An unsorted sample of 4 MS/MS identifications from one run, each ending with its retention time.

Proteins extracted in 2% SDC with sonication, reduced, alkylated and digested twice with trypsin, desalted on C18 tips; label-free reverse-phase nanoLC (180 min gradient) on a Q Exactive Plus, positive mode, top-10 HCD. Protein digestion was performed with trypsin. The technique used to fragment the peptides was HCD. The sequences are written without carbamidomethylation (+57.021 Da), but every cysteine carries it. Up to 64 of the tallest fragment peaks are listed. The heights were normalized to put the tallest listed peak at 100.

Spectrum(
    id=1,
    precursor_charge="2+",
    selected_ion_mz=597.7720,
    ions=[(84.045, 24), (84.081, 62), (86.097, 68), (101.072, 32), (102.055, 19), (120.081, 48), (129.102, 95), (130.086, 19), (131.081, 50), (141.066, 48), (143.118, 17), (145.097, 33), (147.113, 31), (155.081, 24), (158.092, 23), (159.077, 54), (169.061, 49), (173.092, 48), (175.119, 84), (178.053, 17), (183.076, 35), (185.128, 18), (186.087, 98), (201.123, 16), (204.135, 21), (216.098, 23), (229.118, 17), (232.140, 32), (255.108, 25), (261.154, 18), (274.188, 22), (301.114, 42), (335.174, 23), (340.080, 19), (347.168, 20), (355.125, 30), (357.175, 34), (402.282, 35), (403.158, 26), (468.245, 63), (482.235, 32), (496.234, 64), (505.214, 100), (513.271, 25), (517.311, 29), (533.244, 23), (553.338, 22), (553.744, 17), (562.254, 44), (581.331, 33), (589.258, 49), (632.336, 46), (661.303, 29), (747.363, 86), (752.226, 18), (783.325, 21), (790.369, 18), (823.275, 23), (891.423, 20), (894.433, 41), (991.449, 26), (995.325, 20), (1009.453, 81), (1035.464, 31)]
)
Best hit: ANS(fo)FDDDKVR
How sure: 0.90
Matched peaks:
| m/z | ion |
|---|---|
| 84.08 | imm K-NH3 |
| 120.08 | imm F |
| 158.09 | a(2) |
| 169.06 | b(2)-NH3 |
| 175.12 | y(1) |
| 186.09 | b(2) |
| 274.19 | y(2) |
| 301.11 | b(3) |
| 402.28 | y(3) |
| 517.31 | y(4) |
| 553.74 | y(9)-NH3(2+) |
| 562.25 | y(9)(2+) |
| 589.26 | parent-NH3(2+) |
| 632.34 | y(5) |
| 747.36 | y(6) |
| 894.43 | y(7) |
| 991.45 | y(8)-H2O |
| 1009.45 | y(8) |
Elution time: 61.0 minutes

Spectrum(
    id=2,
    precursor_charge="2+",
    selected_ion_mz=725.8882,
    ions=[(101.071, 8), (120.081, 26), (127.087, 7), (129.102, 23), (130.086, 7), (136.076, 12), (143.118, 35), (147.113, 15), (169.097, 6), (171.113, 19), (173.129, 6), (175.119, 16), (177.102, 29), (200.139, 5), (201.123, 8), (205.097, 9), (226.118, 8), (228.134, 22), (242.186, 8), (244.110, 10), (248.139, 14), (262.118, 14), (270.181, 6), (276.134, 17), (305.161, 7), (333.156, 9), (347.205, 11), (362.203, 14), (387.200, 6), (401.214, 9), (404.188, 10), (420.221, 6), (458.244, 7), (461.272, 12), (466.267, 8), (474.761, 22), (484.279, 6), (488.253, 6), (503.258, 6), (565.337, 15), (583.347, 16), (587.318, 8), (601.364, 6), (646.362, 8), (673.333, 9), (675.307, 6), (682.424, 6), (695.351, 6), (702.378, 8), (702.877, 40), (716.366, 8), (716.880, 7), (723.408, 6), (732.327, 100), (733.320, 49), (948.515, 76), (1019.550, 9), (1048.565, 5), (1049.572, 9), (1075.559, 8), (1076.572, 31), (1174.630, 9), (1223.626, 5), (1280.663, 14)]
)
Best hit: AVGFGAPQYVVSQK
How sure: 0.99
Matched peaks:
| m/z | ion |
|---|---|
| 101.07 | imm Q |
| 120.08 | imm F |
| 129.10 | y(1)-H2O |
| 130.09 | y(1)-NH3 |
| 136.08 | imm Y |
| 143.12 | a(2) |
| 147.11 | y(1) |
| 171.11 | b(2) |
| 200.14 | a(3) |
| 226.12 | internal-GAP |
| 228.13 | b(3) |
| 262.12 | internal-GFG |
| 276.13 | internal-FGA |
| 333.16 | internal-GFGA |
| 362.20 | y(3) |
| 461.27 | y(4) |
| 474.76 | y(8)(2+) |
| 488.25 | internal-PQYV |
| 503.26 | b(6) |
| 587.32 | internal-PQYVV |
| 716.88 | parent-H2O(2+) |
| 723.41 | y(6) |
| 948.52 | y(8) |
| 1019.55 | y(9) |
| 1076.57 | y(10) |
| 1280.66 | y(12) |
Elution time: 130.8 minutes

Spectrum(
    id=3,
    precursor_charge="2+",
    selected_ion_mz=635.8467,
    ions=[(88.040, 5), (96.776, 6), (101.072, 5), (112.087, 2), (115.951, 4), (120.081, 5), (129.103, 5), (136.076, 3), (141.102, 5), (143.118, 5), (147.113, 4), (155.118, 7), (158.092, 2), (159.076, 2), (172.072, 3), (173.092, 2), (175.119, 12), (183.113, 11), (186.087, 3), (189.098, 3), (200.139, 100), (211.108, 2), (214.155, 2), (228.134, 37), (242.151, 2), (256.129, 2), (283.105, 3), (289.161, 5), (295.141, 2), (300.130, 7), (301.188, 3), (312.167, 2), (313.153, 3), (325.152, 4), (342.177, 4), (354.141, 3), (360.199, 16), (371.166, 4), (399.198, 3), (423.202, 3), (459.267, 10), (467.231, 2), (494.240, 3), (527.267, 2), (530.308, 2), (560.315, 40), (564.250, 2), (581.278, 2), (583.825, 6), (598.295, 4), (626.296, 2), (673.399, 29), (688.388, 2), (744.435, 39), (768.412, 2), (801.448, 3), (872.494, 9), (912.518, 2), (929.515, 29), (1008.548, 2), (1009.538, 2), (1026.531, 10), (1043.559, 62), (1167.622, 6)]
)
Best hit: NINGQAITVANR
How sure: 0.99
Matched peaks:
| m/z | ion |
|---|---|
| 101.07 | imm Q |
| 112.09 | imm R-NH3 |
| 158.09 | y(1)-NH3 |
| 172.07 | internal-NG |
| 175.12 | y(1) |
| 186.09 | internal-GQ |
| 200.14 | a(2) |
| 211.11 | b(2)-NH3 |
| 228.13 | b(2) |
| 289.16 | y(2) |
| 300.13 | internal-NGQ |
| 325.15 | b(3)-NH3 |
| 342.18 | b(3) |
| 360.20 | y(3) |
| 371.17 | internal-NGQA |
| 399.20 | b(4) |
| 459.27 | y(4) |
| 560.32 | y(5) |
| 598.30 | b(6) |
| 673.40 | y(6) |
| 744.44 | y(7) |
| 872.49 | y(8) |
| 929.52 | y(9) |
| 1026.53 | y(10)-NH3 |
| 1043.56 | y(10) |
Elution time: 86.8 minutes

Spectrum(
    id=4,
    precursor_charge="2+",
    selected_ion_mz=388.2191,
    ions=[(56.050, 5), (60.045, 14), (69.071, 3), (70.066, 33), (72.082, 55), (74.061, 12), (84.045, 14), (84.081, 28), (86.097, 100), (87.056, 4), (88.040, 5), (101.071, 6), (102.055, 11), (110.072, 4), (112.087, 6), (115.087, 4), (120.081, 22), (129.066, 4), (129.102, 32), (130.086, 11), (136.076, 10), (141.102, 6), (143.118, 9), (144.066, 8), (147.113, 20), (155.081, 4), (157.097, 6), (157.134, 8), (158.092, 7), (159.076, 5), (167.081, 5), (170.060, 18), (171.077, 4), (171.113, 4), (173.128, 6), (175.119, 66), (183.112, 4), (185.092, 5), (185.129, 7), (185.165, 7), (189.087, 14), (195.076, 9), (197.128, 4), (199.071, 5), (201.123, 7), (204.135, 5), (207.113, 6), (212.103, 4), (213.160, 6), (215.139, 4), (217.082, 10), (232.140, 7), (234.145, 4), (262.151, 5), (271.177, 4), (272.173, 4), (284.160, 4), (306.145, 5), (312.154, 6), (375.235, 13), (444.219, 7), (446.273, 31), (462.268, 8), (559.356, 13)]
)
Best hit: SELASLR
How sure: 0.90
Matched peaks:
| m/z | ion |
|---|---|
| 60.05 | a(1) |
| 84.05 | imm E-H2O |
| 86.10 | imm L/I |
| 102.06 | imm E |
| 112.09 | imm R-NH3 |
| 158.09 | y(1)-NH3 |
| 175.12 | y(1) |
| 189.09 | a(2) |
| 199.07 | b(2)-H2O |
| 217.08 | b(2) |
| 271.18 | y(2)-NH3 |
| 312.15 | b(3)-H2O |
| 375.24 | y(3) |
| 446.27 | y(4) |
| 559.36 | y(5) |
Elution time: 71.6 minutes